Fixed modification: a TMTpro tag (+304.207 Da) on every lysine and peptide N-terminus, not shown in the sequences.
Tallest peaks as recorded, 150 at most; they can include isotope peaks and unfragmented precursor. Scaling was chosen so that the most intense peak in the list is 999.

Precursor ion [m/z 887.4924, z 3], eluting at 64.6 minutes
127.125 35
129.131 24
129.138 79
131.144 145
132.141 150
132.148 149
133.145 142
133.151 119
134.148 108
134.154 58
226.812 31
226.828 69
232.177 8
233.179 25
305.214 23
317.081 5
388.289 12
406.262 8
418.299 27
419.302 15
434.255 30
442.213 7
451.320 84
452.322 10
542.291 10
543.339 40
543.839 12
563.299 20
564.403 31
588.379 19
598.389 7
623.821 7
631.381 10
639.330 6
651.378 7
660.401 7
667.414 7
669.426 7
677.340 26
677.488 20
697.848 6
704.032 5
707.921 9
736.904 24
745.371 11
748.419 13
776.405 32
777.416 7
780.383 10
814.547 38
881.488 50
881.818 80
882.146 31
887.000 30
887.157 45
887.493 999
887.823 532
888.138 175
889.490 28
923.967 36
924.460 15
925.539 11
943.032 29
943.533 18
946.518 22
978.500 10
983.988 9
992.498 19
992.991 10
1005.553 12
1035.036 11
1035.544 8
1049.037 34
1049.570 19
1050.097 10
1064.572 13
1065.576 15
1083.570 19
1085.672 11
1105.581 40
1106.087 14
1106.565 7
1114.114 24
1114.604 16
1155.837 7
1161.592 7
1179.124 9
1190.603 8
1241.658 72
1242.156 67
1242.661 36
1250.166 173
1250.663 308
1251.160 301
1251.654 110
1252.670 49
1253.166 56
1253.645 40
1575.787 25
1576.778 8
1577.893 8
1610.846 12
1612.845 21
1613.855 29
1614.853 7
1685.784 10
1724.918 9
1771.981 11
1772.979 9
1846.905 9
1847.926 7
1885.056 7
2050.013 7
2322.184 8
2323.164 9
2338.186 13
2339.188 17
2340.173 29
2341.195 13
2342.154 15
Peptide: EENVIGHYITDRDHIIK
Match probability: 0.99
Next best: none in contention
Error: -0.9 ppm | Explained intensity: 62% | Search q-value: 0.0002 | Order not shown by the fragments: T10-D11, R12-D13
Labelled peaks: [(127.125, "reporter"), (129.131, "reporter"), (129.138, "reporter"), (131.144, "reporter"), (132.141, "reporter"), (132.148, "reporter"), (133.145, "reporter"), (133.151, "reporter"), (134.148, "reporter"), (134.154, "reporter"), (305.214, "intact tag"), (406.262, "a1"), (434.255, "b1"), (451.320, "y1"), (452.322, "y1 iso1"), (542.291, "b7²⁺"), (543.339, "y6²⁺"), (543.839, "y6²⁺ iso1"), (563.299, "b2"), (564.403, "y2"), (623.821, "b8²⁺"), (651.378, "y8²⁺"), (677.340, "b3"), (677.488, "y3"), (707.921, "y9²⁺"), (748.419, "a4"), (776.405, "b4"), (814.547, "y4"), (881.488, "p-H2O³⁺"), (881.818, "p-H2O³⁺ iso1"), (882.146, "p-H2O³⁺ iso2"), (887.493, "p³⁺"), (887.823, "p³⁺ iso1"), (889.490, "b5"), (923.967, "b13²⁺"), (924.460, "b13²⁺ iso1"), (943.032, "y13²⁺"), (943.533, "y13²⁺ iso1"), (946.518, "b6"), (983.988, "b14-NH3²⁺"), (992.498, "b14²⁺"), (992.991, "b14²⁺ iso1"), (1049.037, "b15²⁺"), (1065.576, "b7-H2O"), (1083.570, "b7"), (1085.672, "y6"), (1105.581, "b16²⁺"), (1106.087, "b16²⁺ iso1"), (1114.114, "y16²⁺"), (1575.787, "b11"), (1576.778, "b11 iso1"), (1577.893, "y10"), (1771.981, "y12"), (1772.979, "y12 iso1"), (1846.905, "b13"), (1885.056, "y13")]

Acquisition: The enzyme used for digestion was trypsin. For these measurements the instrument was Orbitrap Fusion Lumos.